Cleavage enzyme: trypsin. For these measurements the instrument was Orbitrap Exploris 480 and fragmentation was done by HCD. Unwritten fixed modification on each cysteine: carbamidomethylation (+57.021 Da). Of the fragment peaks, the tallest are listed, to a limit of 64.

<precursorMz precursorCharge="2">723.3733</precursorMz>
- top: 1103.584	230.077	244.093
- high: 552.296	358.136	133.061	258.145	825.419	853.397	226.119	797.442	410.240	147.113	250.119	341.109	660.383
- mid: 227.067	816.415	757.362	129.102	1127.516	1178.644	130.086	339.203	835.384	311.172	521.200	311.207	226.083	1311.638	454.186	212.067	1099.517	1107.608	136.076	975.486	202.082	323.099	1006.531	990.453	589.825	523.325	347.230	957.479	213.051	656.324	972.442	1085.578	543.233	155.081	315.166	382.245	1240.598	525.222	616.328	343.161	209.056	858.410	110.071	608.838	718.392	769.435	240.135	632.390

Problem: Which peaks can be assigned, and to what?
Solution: 129.102: y1-H2O, 130.086: y1-NH3, 147.113: y1, 202.082: a2, 212.067: b2-H2O, 213.051: b2-NH3, 230.077: b2, 315.166: a3, 343.161: b3, 347.230: y3, 552.296: y10²⁺, 608.838: y11²⁺, 616.328: y6, 1006.531: y9, 1085.578: y10-H2O, 1099.517: b10, 1103.584: y10

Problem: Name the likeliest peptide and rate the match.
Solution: DNIPSFRPGDTVK [high]

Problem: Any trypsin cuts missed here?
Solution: No.

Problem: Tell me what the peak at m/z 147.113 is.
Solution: That's y1 at m/z 147.113, in other words the last residue (K), charge 1+.

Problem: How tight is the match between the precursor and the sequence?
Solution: The theoretical value, m/z 723.3728, yields a relative error of +0.7 ppm.